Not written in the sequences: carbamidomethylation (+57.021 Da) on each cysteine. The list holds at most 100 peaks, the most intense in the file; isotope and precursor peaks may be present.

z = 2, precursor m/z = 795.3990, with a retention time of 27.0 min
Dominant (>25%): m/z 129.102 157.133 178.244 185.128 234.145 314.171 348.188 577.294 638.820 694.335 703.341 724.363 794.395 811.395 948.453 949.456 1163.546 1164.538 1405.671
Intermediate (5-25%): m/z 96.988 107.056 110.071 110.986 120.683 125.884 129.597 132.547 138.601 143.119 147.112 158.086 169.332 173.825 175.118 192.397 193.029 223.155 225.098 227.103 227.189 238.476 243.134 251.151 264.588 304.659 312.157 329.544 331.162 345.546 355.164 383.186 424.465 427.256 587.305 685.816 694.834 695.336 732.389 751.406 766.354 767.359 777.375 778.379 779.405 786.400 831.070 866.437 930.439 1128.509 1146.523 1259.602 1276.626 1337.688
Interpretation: AIELSQHSFTQNSK [99%]
PTMs: none
Mass error: -0.7 ppm
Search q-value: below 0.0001
Peak assignments:
110.071 → imm. H
129.102 → y1-H2O
147.112 → y1
157.133 → a2
185.128 → b2
225.098 → int(HS)
234.145 → y2
243.134 → int(IE)
314.171 → b3
331.162 → y3-NH3
348.188 → y3
427.256 → b4
577.294 → y5
638.820 → y11²⁺
694.335 → y12-H2O²⁺
694.834 → y12-H2O²⁺ iso1
695.336 → y12-H2O²⁺ iso2
703.341 → y12²⁺
724.363 → y6
751.406 → a7
779.405 → b7
786.400 → precursor-H2O²⁺
811.395 → y7
866.437 → b8
930.439 → y8-H2O
948.453 → y8
949.456 → y8 iso1
1146.523 → y10-NH3
1163.546 → y10
1259.602 → y11-NH3
1276.626 → y11
1405.671 → y12

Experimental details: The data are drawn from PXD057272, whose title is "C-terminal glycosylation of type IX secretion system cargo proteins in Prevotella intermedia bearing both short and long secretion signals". In terms of species, the sample is from Prevotella intermedia ATCC 25611 = DSM 20706. Sample conditions: strain: ATCC 25611; medium: brain-heart infusion and tryptic soy broth with hemin, vitamin K and cysteine; time: 24 h growth. The enzyme used for digestion was trypsin. Note that the instrument was Orbitrap Fusion Lumos.